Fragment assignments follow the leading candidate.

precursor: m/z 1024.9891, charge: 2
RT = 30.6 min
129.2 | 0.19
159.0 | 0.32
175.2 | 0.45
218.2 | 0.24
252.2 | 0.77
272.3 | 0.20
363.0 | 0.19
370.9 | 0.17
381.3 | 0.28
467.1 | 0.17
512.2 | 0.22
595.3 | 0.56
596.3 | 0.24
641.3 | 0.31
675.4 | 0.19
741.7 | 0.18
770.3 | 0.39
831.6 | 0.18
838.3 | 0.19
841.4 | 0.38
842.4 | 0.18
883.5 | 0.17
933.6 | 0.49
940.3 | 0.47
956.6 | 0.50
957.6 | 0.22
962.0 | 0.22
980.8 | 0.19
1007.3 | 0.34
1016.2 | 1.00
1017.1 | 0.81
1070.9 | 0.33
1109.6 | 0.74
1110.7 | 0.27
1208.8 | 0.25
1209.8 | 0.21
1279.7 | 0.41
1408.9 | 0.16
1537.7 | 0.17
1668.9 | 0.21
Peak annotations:
y1 +R	175.2
y3 +YE	467.1
y4 +K	595.3
y6 +KD	838.3
y9 +GTI	1109.6
y10 +V	1208.8
y11 +A	1279.7
y12 +E	1408.9
y13 +E	1537.7
y14 +M	1668.9
y16 2+ +NE	956.6
b2 +HN	252.2
b3 +E	381.3
b4 +M	512.2
b5 +E	641.3
b6 +E	770.3
b7 +A	841.4
b8 +V	940.3
parent-H2O 2+	1016.2
y4 isotope	596.3
b7 isotope	842.4
y9 isotope	1110.7
y10 isotope	1209.8
First choice: HNEMEEAVGTIKDKYER
Confidence: 99%
Elemental formula: C86H137N25O31S | Calculated monoisotopic mass: 2047.9633 Da | Mass error: +0.2 ppm | Matched intensity: 65% | Bonds covered: 12 of 16 | Protein match: Serine/threonine-protein kinase MRCK beta (CDC42BPB, Q9Y5S2) | Precursor neutral mass: 2047.964 Da | Residues the ladder does not order: G9-I11, K12-D13, Y15-E16

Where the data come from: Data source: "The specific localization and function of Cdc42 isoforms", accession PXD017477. The origin of the sample is Homo sapiens. The digesting enzyme was trypsin. The instrument in this experiment was Orbitrap Fusion; ions were fragmented by HCD. Fragment m/z values are accurate only to about 0.5.